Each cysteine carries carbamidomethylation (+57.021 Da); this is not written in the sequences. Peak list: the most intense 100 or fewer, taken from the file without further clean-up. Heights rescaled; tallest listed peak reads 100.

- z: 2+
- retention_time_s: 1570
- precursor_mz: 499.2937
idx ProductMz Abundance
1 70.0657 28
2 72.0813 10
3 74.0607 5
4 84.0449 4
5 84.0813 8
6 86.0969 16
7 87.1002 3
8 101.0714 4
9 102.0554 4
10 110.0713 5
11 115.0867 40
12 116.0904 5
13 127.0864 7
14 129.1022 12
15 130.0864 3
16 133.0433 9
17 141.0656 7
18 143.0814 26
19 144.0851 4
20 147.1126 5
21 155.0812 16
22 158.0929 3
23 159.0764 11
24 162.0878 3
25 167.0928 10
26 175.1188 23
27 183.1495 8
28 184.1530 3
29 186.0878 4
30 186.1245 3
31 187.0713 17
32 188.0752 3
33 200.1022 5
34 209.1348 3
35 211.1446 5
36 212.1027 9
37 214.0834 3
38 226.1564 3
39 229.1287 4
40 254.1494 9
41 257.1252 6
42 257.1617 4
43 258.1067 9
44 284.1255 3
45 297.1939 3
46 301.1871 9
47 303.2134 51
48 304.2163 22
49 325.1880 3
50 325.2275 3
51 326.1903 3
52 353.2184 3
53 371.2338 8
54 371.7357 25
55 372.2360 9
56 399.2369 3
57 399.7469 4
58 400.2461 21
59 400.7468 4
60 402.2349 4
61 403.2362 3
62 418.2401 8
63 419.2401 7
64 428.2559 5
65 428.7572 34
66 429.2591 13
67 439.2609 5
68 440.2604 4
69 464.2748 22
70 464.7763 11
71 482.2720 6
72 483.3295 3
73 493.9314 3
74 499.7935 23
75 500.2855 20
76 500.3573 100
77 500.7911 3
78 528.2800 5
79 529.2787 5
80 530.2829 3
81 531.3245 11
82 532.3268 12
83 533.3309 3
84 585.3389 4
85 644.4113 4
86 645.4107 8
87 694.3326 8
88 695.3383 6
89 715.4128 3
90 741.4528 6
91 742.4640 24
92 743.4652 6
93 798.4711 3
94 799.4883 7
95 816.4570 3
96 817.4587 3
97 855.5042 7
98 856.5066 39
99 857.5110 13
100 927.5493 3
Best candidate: AAGGPLLDKR - firm
Mods: none
Monoisotopic mass: 996.5716 Da
Matched intensity: 31%
Bonds covered: 8 of 9
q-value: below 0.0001
Neutral mass: 996.573 Da
Labelled peaks: 303.2134 (y2+), 115.0867 (a2+), 70.0657 (imm. P), 143.0814 (b2+), 175.1188 (y1+), 304.2163 (y2+ isotope), 86.0969 (imm. L/I), 531.3245 (y4+), 212.1027 (int(GGP)), 371.2338 (y6++), 84.0813 (imm. K-NH3), 418.2401 (y3+), 855.5042 (y8+), 257.1252 (b4+), 116.0904 (a2+ isotope), 200.1022 (b3+), 428.2559 (y8++), 229.1287 (a4+), 644.4113 (y5+), 144.0851 (b2+ isotope), 186.0878 (int(AGG)), 399.7469 (y7++), 325.1880 (int(GGPL)), 158.0929 (y1-NH3+), 87.1002 (imm. L/I isotope)
Probable second peptide in the scan: GEAAPGVVTGTAGKPGK, charge 3, m/z 499.61; its peaks: 147.1126 (y1+), 187.0713 (b2+), 258.1067 (b3+), 301.1871 (y3+), 715.4128 (y8+), 816.4570 (y9+)

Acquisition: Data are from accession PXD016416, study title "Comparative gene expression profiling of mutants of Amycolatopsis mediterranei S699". The sample under study is from Amycolatopsis mediterranei S699. Sample conditions: material: cells. Proteins were proteolysed with trypsin. Instrument for these spectra: Q Exactive.